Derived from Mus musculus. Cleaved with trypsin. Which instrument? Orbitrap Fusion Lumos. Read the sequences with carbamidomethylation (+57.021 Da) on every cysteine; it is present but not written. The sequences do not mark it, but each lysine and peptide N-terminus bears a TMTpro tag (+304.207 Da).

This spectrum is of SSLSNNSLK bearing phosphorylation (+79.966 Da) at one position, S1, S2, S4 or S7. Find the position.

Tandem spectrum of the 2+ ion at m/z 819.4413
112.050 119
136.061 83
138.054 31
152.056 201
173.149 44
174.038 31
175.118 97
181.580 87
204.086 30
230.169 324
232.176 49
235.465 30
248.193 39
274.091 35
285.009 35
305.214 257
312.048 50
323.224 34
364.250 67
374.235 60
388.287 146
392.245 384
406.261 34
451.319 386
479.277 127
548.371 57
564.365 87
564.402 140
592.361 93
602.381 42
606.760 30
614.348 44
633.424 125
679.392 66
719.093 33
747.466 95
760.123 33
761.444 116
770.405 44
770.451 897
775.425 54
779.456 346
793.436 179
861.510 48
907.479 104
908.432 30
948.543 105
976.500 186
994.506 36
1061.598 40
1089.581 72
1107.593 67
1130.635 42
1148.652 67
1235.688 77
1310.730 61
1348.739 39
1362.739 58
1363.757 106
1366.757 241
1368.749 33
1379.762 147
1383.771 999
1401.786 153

Site: S7. Peptide: SSLSNNS[Phospho]LK. b4 at 679.392, b5 at 793.436 and b6 at 907.479 can be matched with the modification on S7, but not with it on S4. On the basis of b2 at 479.277, b5 at 793.436 and b6 at 907.479, the site that fits is S7, not S2. S7, not S1, is consistent with b1 at 392.245, b2 at 479.277 and b5 at 793.436.

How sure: 99%
Identified fragments: 451.319 = y1, 564.402 = y2, 392.245 = b1, 479.277 = b2, 592.361 = b3, 679.392 = b4, 793.436 = b5, 907.479 = b6, 633.424 = y3-98, 747.466 = y4-98, 374.235 = y4-98^2, 861.510 = y5-98, 948.543 = y6-98, 1148.652 = y8-98, 775.425 = b5-18, 976.500 = b7-98, 1089.581 = b8-98, 364.250 = a1, 564.365 = a3, 770.451 = prec-98^2, 305.214 = tag ion